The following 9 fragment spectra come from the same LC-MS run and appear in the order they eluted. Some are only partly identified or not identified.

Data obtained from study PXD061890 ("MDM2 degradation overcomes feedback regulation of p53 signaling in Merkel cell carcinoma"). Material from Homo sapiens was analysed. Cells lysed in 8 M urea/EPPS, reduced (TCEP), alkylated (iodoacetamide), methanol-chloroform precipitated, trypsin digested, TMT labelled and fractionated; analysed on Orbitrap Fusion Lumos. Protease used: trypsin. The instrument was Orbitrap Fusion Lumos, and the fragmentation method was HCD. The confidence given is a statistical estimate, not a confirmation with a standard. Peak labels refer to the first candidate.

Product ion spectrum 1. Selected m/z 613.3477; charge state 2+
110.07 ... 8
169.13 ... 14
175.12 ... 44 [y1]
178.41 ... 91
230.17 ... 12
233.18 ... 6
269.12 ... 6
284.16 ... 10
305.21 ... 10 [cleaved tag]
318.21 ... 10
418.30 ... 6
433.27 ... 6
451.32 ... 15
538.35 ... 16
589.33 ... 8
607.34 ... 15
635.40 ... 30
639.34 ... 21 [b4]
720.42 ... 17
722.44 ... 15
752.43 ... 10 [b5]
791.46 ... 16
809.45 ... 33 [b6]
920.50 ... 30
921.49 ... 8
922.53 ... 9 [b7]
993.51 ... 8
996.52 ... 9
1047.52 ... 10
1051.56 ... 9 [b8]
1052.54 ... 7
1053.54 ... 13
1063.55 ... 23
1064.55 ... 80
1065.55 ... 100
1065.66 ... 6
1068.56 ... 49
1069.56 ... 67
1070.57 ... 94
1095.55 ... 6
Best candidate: [+304.2071]-GGYGLGLER 0.80
Precursor neutral mass: 1224.681 Da

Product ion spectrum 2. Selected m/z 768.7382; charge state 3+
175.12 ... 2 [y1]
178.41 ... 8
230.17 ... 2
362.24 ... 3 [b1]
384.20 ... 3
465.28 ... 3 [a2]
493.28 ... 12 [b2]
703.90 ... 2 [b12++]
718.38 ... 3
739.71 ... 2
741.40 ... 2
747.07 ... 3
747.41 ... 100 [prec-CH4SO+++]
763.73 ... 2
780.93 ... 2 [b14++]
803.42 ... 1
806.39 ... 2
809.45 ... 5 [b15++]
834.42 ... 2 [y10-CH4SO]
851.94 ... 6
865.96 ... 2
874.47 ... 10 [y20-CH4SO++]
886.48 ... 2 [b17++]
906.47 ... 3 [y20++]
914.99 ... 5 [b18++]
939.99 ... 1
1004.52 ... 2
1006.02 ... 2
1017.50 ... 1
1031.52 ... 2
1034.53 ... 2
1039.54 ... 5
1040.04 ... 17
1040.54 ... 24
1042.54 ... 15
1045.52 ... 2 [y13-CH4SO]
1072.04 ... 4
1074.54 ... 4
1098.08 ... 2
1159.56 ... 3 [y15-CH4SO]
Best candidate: [+304.2071]-GMPPPLR[+28.0313]GGPGGPGGPGGPM[+15.9949]GR 0.30
Precursor neutral mass: 2303.193 Da

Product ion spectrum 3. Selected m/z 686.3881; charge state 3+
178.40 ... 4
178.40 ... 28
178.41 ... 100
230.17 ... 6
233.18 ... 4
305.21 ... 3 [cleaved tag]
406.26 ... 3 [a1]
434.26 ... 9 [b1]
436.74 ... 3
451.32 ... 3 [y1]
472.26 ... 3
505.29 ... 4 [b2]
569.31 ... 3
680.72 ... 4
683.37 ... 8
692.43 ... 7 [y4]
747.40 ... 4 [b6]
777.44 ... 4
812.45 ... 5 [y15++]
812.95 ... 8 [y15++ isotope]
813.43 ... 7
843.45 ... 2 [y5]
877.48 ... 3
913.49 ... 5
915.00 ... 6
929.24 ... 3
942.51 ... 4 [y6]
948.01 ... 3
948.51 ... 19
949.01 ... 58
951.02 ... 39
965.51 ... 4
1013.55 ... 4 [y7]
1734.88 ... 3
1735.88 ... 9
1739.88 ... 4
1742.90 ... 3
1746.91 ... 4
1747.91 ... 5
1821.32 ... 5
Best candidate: [+304.2071]-EAGAGGLAIAVEGPSK[+304.2071] plus a sodium ion in place of a proton (+21.982 Da), site not determined 0.40
Precursor neutral mass: 2056.142 Da

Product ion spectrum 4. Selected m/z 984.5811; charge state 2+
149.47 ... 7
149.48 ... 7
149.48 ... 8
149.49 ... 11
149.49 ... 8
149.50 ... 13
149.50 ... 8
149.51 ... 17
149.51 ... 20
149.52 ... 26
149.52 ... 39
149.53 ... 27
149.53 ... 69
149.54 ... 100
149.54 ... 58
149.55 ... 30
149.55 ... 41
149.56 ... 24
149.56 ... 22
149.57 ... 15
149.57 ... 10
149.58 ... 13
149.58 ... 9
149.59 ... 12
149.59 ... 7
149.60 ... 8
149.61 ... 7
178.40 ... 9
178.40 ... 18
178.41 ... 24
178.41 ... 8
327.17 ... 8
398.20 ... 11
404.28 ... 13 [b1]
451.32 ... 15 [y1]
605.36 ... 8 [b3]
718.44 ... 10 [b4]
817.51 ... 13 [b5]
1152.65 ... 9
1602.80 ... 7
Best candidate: [+304.2071]-VSNLVIEDTELK[+304.2071] 0.75
Precursor neutral mass: 1967.148 Da

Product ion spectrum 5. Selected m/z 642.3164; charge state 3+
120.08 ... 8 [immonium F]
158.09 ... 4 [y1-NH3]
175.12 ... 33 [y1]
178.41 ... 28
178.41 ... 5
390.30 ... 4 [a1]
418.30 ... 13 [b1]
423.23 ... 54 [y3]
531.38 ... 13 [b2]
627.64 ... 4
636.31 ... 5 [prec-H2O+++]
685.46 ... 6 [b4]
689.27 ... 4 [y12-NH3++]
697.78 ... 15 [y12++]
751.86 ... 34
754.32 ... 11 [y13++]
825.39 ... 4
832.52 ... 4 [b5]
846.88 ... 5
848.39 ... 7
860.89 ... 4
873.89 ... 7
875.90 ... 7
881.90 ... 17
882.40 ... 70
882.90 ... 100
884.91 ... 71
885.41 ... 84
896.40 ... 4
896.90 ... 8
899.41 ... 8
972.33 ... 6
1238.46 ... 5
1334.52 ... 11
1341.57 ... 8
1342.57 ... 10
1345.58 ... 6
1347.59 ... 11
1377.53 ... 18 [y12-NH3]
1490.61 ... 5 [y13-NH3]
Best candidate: [+304.2071]-IIPGFMC[+57.0215]QGGDFTR with a sodium ion in place of a proton (+21.982 Da) (unlocalised) 0.40
Precursor neutral mass: 1923.927 Da

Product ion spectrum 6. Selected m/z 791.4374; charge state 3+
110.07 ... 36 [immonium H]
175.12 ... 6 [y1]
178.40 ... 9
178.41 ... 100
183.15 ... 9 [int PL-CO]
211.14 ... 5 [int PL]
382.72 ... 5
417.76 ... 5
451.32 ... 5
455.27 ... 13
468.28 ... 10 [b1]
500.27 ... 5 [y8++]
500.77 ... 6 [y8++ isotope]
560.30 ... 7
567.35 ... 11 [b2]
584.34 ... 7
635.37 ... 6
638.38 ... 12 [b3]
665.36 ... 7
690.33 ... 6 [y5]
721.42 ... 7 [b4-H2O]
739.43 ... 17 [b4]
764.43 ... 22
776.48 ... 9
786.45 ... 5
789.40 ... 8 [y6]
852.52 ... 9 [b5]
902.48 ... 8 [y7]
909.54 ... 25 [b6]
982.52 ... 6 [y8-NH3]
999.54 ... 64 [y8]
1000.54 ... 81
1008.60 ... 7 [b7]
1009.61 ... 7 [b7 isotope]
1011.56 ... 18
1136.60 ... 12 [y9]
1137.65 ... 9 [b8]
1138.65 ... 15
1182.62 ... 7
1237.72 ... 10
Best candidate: [+304.2071]-YVATLGVEVHPLVFH[+15.9949]TNR 0.70
Precursor neutral mass: 2371.290 Da

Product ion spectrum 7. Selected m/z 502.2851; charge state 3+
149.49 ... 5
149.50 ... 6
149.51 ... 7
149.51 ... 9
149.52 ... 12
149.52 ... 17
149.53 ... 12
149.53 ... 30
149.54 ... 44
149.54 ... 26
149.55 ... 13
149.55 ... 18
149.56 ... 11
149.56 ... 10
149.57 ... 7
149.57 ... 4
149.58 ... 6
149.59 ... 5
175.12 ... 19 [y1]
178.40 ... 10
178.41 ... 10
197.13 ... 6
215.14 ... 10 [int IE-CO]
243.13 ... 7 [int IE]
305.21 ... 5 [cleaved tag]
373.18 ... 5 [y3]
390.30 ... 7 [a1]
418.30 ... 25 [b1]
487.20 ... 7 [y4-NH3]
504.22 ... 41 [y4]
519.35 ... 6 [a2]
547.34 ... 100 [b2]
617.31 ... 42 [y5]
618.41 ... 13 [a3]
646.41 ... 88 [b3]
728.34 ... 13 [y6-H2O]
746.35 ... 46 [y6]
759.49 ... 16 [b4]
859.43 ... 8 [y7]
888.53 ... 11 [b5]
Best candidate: [+304.2071]-IEVIEIMT[-18.0106]DR 0.60 or [+304.2071]-IEVIEIMTD[-18.0106]R 0.30
The peaks do not settle the modification site.
Precursor neutral mass: 1503.833 Da

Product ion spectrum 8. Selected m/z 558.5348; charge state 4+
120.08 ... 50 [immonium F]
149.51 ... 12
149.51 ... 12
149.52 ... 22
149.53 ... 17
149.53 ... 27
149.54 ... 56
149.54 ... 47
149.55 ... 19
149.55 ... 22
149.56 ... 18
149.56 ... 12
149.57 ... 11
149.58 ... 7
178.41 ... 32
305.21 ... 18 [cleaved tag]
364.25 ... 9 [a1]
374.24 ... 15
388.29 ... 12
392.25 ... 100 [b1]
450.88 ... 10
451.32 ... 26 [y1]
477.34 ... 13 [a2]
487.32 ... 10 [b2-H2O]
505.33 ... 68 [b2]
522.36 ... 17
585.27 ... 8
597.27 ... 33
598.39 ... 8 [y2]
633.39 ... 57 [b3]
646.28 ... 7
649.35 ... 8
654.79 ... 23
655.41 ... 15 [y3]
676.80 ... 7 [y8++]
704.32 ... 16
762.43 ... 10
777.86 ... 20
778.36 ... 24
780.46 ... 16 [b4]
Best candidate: [+304.2071]-SIQFVDWC[+57.0215]PTGFK[+304.2071] with a calcium ion in place of two protons (+37.947 Da); the site is not settled 0.90
Precursor neutral mass: 2230.110 Da

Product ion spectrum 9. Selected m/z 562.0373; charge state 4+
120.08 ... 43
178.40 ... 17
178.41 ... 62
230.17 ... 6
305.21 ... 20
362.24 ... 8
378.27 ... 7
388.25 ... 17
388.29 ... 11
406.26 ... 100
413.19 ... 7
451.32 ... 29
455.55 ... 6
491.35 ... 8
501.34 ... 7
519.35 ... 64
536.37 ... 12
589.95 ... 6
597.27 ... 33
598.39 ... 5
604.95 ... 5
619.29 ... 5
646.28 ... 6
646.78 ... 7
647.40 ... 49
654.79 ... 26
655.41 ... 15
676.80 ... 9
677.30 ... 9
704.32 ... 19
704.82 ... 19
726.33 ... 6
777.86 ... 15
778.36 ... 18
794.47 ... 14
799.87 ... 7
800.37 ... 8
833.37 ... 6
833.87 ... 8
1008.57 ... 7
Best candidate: unknown
Precursor neutral mass: 2244.120 Da